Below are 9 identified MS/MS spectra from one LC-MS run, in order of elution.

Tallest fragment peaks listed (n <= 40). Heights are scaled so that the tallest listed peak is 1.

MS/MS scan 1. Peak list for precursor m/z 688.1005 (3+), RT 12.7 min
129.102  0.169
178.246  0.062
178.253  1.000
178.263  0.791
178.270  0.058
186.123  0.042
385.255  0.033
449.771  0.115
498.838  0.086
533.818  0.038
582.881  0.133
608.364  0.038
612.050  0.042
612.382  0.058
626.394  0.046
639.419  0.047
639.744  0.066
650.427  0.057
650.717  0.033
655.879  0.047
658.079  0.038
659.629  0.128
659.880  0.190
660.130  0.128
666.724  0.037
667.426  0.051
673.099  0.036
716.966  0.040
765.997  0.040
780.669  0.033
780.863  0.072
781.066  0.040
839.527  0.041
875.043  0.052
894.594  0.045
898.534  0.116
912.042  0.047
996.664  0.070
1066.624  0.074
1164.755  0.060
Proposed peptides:
#1 GKKAKGKKVAPAPAVVKKQE: 0.90
Fragment ions: 186.123 (b(2)), 385.255 (b(4)), 449.771 (y(8)++), 498.838 (b(10)++), 533.818 (y(10)++), 582.881 (b(12)++), 626.394 (y(18)+++), 765.997 (b(16)++), 839.527 (y(16)++), 875.043 (y(17)++), 898.534 (y(8)), 996.664 (b(10)), 1066.624 (y(10)), 1164.755 (b(12))

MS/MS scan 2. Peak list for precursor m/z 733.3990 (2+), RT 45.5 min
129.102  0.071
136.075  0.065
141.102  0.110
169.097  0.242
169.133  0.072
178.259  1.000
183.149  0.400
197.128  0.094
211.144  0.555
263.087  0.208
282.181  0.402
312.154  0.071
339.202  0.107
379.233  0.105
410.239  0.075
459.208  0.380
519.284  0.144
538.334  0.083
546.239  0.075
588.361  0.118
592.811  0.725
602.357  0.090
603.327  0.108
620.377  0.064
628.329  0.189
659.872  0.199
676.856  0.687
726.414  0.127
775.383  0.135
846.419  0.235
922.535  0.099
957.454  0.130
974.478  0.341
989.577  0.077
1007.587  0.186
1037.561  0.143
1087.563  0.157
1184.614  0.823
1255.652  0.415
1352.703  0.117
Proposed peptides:
#1 IPAPIQAKTSPVDE: 0.99
Fragment ions: 141.102 (PA-CO internal), 169.097 (PA internal), 169.133 (PV-CO internal), 183.149 (a(2)), 197.128 (PV internal), 211.144 (b(2)), 263.087 (y(2)), 282.181 (b(3)), 312.154 (PVD internal), 339.202 (PIQ internal), 379.233 (b(4)), 410.239 (APIQ internal), 459.208 (y(4)), 538.334 (PIQAK internal), 546.239 (y(5)), 592.811 (y(11)++), 602.357 (b(12)++), 620.377 (b(6)), 628.329 (y(12)++), 659.872 (b(13)++), 676.856 (y(13)++), 775.383 (y(7)), 846.419 (y(8)), 957.454 (y(9)-NH3), 974.478 (y(9)), 989.577 (b(10)-H2O), 1007.587 (b(10)), 1087.563 (y(10)), 1184.614 (y(11)), 1255.652 (y(12)), 1352.703 (y(13))

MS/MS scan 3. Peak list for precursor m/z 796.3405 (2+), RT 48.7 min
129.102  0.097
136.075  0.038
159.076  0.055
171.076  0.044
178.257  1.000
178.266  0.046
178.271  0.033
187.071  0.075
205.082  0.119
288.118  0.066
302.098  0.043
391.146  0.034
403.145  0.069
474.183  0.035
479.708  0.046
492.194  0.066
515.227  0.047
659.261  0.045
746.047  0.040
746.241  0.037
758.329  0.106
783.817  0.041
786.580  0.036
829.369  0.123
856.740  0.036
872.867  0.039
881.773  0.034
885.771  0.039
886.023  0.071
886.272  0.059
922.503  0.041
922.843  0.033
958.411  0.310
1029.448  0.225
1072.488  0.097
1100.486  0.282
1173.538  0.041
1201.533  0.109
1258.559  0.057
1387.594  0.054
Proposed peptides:
#1 (+42.01)-SDEREVAEAATGEDA: 0.99
Fragment ions: 159.076 (TG internal), 187.071 (y(2)-H2O), 205.082 (y(2)), 288.118 (TGE internal), 302.098 (GED internal), 391.146 (y(4)), 403.145 (TGED internal), 474.183 (y(5)-H2O), 479.708 (b(8)++), 492.194 (y(5)), 515.227 (b(9)++), 659.261 (b(5)), 758.329 (b(6)), 829.369 (b(7)), 958.411 (b(8)), 1029.448 (b(9)), 1072.488 (a(10)), 1100.486 (b(10)), 1173.538 (a(11)), 1201.533 (b(11)), 1258.559 (b(12)), 1387.594 (b(13))

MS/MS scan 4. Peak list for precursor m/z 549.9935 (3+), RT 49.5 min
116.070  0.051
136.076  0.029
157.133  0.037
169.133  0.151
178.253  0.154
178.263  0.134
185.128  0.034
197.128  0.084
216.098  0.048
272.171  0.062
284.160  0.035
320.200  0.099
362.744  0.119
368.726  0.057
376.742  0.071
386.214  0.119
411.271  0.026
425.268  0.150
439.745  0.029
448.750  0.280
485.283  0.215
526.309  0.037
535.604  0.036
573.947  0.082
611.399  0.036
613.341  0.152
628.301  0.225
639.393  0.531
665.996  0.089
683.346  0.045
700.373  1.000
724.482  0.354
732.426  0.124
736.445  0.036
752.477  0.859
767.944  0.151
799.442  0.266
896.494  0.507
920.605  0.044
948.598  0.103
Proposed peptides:
#1 IAARLNIPVSQVNPR: 0.99
Fragment ions: 157.133 (a(2)), 169.133 (PV-CO internal), 185.128 (b(2)), 197.128 (PV internal), 216.098 (SQ internal), 272.171 (y(2)), 284.160 (PVS internal), 320.200 (b(6)++), 376.742 (b(7)++), 386.214 (y(3)), 425.268 (b(8)++), 439.745 (y(8)-H2O++), 448.750 (y(8)++), 485.283 (y(4)), 611.399 (a(6)), 613.341 (y(5)), 639.393 (b(6)), 683.346 (y(6)-NH3), 700.373 (y(6)), 724.482 (a(7)), 732.426 (y(13)++), 752.477 (b(7)), 767.944 (y(14)++), 799.442 (y(7)), 896.494 (y(8)), 920.605 (a(9)), 948.598 (b(9))

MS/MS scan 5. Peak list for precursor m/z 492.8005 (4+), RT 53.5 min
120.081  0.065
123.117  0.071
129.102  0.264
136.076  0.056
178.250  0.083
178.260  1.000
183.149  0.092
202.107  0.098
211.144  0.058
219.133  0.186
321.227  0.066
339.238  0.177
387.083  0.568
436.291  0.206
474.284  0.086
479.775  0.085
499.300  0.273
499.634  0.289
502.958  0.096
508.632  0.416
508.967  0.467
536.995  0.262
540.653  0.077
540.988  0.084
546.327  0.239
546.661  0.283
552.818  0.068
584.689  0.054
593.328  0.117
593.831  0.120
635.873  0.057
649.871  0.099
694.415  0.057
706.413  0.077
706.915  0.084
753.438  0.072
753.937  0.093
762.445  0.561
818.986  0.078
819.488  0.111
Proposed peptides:
#1 KPLPPLAFKHTVGHIILS: 0.90
Fragment ions: 120.081 (imm. F), 219.133 (y(2)), 321.227 (b(3)-H2O), 339.238 (b(3)), 436.291 (b(4)), 479.775 (y(9)-H2O++), 508.632 (b(14)+++), 508.967 (b(14)+++ M+1), 546.327 (b(15)+++), 546.661 (b(15)+++ M+1), 753.438 (b(14)-H2O++), 753.937 (b(14)-NH3++), 762.445 (b(14)++), 818.986 (b(15)++), 819.488 (b(15)++ M+1)

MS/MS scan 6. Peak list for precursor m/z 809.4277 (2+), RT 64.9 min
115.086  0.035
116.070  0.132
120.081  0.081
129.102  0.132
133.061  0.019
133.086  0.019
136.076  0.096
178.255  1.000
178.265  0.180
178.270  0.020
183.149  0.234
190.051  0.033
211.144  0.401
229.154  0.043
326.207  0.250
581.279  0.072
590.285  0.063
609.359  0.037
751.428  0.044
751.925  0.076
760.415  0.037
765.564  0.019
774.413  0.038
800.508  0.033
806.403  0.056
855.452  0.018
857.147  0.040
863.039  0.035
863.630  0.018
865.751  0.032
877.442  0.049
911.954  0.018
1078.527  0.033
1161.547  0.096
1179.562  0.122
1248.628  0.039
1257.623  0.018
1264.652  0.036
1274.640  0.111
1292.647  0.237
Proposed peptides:
#1 KSEFSQVASNTIPLP: 0.99
Fragment ions: 116.070 (y(1)), 120.081 (imm. F), 211.144 (y(2)-H2O), 229.154 (y(2)), 326.207 (y(3)), 581.279 (b(11)-H2O++), 590.285 (b(11)++), 806.403 (b(7)), 877.442 (b(8)), 1161.547 (b(11)-H2O), 1179.562 (b(11)), 1264.652 (a(12)), 1274.640 (b(12)-H2O), 1292.647 (b(12))

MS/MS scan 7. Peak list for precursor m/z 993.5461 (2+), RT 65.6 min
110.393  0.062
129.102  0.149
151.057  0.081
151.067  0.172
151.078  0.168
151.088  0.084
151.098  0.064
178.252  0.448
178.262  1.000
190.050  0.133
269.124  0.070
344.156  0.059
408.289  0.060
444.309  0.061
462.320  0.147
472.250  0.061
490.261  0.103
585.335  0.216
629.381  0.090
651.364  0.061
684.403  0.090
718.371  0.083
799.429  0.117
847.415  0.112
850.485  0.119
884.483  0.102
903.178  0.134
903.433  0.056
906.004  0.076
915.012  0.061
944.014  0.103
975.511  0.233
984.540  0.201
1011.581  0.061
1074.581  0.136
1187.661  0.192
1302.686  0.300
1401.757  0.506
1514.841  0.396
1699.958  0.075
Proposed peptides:
#1 GTQGKIVDLVKELDRDTV: 0.99
Fragment ions: 269.124 (b(3)-H2O), 344.156 (b(4)), 472.250 (b(5)), 490.261 (y(4)), 585.335 (b(6)), 684.403 (b(7)), 718.371 (y(6)), 799.429 (b(8)), 847.415 (y(7)), 850.485 (y(15)++), 884.483 (b(16)++), 906.004 (y(16)-NH3++), 975.511 (y(8)), 984.540 (precursor-H2O++), 1011.581 (b(10)), 1074.581 (y(9)), 1187.661 (y(10)), 1302.686 (y(11)), 1401.757 (y(12)), 1514.841 (y(13)), 1699.958 (y(15))

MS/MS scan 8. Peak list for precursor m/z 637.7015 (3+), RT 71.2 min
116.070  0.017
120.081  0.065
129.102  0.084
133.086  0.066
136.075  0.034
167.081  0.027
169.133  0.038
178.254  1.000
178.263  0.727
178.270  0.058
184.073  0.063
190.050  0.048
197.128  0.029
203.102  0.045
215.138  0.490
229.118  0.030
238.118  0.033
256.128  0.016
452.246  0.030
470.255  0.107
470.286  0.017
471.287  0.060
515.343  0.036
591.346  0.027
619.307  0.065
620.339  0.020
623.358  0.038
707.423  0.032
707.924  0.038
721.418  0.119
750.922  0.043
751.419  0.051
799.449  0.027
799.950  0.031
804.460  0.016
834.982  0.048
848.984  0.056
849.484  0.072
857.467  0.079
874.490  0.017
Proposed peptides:
#1 RQM(+15.99)LQALKFLPVPSAPV: 0.90
Fragment ions: 120.081 (imm. F), 197.128 (y(2)-H2O), 215.138 (y(2)), 238.118 (PSA-H2O internal), 256.128 (PSA internal), 452.246 (y(5)-H2O), 470.255 (y(5)), 623.358 (b(10)++), 721.418 (b(12)++), 804.460 (b(14)-H2O++), 848.984 (b(15)++), 849.484 (b(15)++ M+1), 857.467 (b(7))

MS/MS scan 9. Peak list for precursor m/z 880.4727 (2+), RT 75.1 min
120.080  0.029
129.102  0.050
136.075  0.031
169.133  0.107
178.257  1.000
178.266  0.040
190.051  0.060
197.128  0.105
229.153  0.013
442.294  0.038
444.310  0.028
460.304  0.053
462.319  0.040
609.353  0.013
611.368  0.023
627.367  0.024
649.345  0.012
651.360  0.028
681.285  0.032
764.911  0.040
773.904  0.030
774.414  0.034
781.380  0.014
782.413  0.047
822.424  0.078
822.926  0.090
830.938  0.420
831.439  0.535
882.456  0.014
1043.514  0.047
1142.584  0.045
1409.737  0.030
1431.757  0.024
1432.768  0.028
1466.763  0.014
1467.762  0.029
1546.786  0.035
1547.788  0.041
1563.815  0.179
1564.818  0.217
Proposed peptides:
#1 VPPGPGLVYVTRYLDN: 0.90
Fragment ions: 136.075 (imm. Y), 169.133 (a(2)), 197.128 (b(2)), 773.904 (y(14)-NH3++), 781.380 (y(6)), 782.413 (y(14)++), 822.424 (y(15)-NH3++), 822.926 (y(15)-NH3++ M+1), 830.938 (y(15)++), 831.439 (y(15)++ M+1), 1043.514 (y(8)), 1142.584 (y(9)), 1409.737 (y(12)), 1466.763 (y(13)), 1546.786 (y(14)-NH3), 1547.788 (y(14)-NH3 M+1), 1563.815 (y(14)), 1564.818 (y(14) M+1)

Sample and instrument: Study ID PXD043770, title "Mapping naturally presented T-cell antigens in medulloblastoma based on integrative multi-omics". Sample from Homo sapiens. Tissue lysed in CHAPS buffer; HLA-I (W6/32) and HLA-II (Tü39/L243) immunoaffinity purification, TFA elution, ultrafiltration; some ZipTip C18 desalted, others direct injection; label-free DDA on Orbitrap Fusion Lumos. Experimental condition: material: brain tumor tissue; clinical group: medulloblastoma; extract: HLA class II immunoprecipitation (Tü39 and L243). The experiment did not involve protease digestion of the sample. Spectra were acquired by HCD fragmentation; the instrument was Orbitrap Fusion Lumos.